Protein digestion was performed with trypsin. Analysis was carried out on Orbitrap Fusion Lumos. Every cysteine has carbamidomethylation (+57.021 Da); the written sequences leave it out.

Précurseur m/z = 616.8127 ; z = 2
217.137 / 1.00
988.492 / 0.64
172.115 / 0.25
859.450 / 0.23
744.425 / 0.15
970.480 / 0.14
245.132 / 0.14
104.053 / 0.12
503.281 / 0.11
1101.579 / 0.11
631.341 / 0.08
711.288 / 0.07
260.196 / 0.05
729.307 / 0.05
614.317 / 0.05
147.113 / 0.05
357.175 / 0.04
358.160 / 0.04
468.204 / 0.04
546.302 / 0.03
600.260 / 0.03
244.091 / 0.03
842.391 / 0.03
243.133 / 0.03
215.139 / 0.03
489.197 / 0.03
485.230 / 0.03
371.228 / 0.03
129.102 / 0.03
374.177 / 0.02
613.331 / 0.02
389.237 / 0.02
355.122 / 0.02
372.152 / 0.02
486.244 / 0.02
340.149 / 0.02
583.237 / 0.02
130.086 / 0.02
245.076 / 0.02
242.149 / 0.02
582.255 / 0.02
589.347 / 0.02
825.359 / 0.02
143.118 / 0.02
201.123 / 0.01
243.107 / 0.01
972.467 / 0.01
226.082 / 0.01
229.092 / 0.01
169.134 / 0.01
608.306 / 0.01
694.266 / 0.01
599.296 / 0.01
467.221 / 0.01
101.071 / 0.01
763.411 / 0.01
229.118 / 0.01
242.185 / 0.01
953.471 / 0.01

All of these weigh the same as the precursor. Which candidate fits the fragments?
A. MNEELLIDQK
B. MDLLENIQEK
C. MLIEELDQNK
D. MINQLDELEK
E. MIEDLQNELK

MIEDLQNELK (E). The matched b and y ions number 3 for A, 3 for B, 5 for C, 5 for D and 12 for E.

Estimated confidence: 0.99
Interpreted peaks: 147.113 (y1); 260.196 (y2); 389.237 (y3); 503.281 (y4); 631.341 (y5); 744.425 (y6); 859.450 (y7); 988.492 (y8); 1101.579 (y9); 245.132 (b2); 374.177 (b3); 489.197 (b4); 129.102 (y1-H2O); 130.086 (y1-NH3); 242.185 (y2-H2O); 371.228 (y3-H2O); 613.331 (y5-H2O); 614.317 (y5-NH3); 970.480 (y8-H2O); 217.137 (a2); 201.123 (int(DL-CO)); 215.139 (int(IE-CO)); 226.082 (int(NE-H2O)); 229.118 (int(DL)); 242.149 (int(LQ)); 243.107 (int(QN)); 243.133 (int(IE)); 244.091 (int(NE)); 245.076 (int(ED)); 340.149 (int(IED-H2O)); 357.175 (int(DLQ)); 358.160 (int(IED)); 372.152 (int(QNE)); 101.071 (immonium Q); 104.053 (immonium M)